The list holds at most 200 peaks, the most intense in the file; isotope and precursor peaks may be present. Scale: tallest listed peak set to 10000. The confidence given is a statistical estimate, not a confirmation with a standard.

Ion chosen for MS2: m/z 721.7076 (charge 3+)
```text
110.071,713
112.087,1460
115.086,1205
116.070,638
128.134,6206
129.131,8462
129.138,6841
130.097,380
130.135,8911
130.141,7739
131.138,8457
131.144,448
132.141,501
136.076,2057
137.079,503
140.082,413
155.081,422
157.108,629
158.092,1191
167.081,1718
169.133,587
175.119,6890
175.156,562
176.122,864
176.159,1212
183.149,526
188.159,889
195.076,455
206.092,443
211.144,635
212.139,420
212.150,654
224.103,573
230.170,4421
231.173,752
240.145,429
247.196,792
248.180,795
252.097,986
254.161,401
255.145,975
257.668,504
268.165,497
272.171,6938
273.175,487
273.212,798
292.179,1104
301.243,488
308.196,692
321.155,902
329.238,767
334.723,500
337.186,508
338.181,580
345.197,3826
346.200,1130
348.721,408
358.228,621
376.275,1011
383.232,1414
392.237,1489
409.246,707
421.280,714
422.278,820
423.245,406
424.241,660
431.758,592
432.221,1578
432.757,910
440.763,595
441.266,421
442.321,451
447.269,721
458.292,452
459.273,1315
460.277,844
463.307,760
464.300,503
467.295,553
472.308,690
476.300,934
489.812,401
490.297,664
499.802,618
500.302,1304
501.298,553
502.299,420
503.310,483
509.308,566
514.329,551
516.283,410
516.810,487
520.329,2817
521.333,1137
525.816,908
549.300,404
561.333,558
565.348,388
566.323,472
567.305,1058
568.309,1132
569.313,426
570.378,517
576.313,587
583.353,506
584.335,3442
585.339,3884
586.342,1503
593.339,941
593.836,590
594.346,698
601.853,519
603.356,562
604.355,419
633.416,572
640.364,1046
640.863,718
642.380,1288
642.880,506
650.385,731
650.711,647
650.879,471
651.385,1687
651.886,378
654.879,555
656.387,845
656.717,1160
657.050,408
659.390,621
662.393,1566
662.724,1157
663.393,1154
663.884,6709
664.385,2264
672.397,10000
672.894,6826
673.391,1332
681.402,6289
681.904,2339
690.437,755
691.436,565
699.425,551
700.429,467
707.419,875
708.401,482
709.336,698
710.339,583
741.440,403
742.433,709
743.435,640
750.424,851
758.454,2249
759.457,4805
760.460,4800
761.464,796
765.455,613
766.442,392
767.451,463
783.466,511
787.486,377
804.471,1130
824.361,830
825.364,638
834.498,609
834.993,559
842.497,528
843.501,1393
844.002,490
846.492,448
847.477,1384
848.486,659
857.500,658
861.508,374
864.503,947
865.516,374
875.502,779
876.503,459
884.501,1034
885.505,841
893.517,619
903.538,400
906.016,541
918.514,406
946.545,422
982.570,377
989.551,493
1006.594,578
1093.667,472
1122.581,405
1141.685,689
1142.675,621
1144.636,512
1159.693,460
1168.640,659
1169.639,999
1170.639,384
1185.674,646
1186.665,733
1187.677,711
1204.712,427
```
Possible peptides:
1) (tmt)-QRS(ph)LS(ph)PVAAPPLREPR | 90%
Mods: a TMT 6/10/11-plex tag on the N-terminus, phosphorylation on S3 and phosphorylation on S5
Molecular formula: C85[13C]4H154N27[15N]O30P2
Calculated mass: 2162.0965 Da
Share of listed intensity explained: 35%
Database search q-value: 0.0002
Peak identities:
  112.087 Imm-R-NH3
  128.134 reporter
  129.131 reporter
  129.138 reporter
  130.135 reporter
  130.141 reporter
  131.138 reporter
  131.144 reporter
  132.141 reporter isotope
  157.108 y(1)-H2O
  158.092 y(1)-NH3
  175.119 y(1)
  176.122 y(1) isotope
  230.170 intact tag
  231.173 intact tag isotope
  254.161 y(2)-H2O
  255.145 y(2)-NH3
  257.668 b(2)(2+)
  272.171 y(2)
  273.175 y(2) isotope
  292.179 b(3)-H3PO4(2+)
  348.721 b(4)-H3PO4(2+)
  358.228 b(1)
  424.241 y(7)-NH3(2+)
  432.221 b(5)-H3PO4(2+)
  432.757 y(7)(2+)
  459.273 y(8)-H2O(2+)
  514.329 b(2)
  583.353 b(3)-H3PO4
  593.339 y(11)-NH3(2+)
  593.836 y(11)-NH3(2+) isotope
  601.853 y(11)(2+)
  750.424 y(6)-NH3
  767.451 y(6)
  846.492 y(7)-H2O
  847.477 y(7)-NH3
  848.486 y(7)-NH3 isotope
  864.503 y(7)
  918.514 y(8)-NH3
  989.551 y(9)-NH3
  1185.674 y(11)-NH3

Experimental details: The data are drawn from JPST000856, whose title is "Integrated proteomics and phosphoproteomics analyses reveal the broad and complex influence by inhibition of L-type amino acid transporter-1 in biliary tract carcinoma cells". The sample was taken from Homo sapiens. Experimental condition: strain: KKU-100; material: biliary tract cancer cells; extract: IMAC phosphopeptide enrichment. Proteolysis was carried out with trypsin. Mass spectrometer: Q Exactive.